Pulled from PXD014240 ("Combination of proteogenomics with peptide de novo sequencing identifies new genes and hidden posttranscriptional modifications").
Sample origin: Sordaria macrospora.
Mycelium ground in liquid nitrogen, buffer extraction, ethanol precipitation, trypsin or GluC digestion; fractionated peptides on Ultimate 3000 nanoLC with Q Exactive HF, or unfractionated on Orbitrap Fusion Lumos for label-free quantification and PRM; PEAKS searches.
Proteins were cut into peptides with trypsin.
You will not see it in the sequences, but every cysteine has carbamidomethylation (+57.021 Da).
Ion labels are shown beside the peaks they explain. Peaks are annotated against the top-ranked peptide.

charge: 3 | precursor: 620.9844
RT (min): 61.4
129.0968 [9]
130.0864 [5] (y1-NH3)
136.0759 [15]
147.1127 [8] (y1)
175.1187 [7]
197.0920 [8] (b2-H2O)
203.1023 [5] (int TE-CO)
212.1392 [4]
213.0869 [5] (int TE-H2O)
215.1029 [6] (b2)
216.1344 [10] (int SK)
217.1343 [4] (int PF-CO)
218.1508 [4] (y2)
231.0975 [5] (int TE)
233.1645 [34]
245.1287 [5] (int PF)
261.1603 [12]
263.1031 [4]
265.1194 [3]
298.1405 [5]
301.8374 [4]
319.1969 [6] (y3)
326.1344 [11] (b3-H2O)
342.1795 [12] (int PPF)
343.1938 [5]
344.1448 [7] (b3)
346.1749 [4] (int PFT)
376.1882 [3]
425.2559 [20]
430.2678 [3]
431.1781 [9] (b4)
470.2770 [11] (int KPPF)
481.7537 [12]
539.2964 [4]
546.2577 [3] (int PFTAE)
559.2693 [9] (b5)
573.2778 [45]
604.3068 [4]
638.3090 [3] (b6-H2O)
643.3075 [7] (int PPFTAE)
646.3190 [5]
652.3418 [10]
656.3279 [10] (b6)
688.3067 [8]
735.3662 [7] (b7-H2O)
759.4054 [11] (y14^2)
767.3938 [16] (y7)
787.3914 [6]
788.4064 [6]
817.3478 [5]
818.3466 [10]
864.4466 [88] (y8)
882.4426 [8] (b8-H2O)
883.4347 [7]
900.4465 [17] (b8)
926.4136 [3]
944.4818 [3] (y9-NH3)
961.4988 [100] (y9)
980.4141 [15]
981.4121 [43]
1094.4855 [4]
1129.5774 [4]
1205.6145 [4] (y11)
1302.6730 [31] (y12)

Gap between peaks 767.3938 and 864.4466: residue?
The separation is 97.0528, consistent with proline (P) at residue mass 97.0528.

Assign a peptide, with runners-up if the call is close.
#1 (ac)-ATESKPPFPPFTAETAK (high)
Probably mixed in: FLYEDPWDR, charge 2, m/z 620.79; its peaks: y1 175.12, b2 261.16, y4 573.28, y5 688.31, y6 817.35, y7 980.41